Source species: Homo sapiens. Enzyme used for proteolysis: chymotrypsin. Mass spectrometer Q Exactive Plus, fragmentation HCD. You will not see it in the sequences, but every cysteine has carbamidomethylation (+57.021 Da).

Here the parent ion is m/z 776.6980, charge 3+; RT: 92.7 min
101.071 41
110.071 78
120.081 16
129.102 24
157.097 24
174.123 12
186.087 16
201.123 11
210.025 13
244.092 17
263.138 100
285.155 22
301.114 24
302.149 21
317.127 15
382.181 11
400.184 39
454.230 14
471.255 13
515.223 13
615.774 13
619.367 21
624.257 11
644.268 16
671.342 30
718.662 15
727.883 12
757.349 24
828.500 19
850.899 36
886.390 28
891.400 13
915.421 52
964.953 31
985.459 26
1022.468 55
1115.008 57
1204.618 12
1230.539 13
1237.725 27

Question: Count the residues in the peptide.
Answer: It contains 20 residues.

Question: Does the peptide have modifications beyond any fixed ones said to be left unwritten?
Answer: None to report.

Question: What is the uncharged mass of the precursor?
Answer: The neutral mass is 2327.072 Da, from (m/z − 1.00728) × 3.

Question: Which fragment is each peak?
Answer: 263.138: y(2), 515.223: y(4), 644.268: y(5), 757.349: y(6), 886.390: y(7), 985.459: y(8), 850.899: y(14)++, 915.421: y(15)++, 1022.468: y(17)++, 1115.008: y(19)++, 157.097: b(2), 285.155: b(3), 400.184: b(4), 1230.539: b(11), 615.774: b(11)++, 964.953: b(17)++, 129.102: a(2), 186.087: int(GQ), 244.092: int(QD), 301.114: int(GQD), 101.071: immonium Q, 110.071: immonium H, 120.081: immonium F

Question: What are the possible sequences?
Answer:
#1 VGQDVEGERMEIVELEDHPF, 99%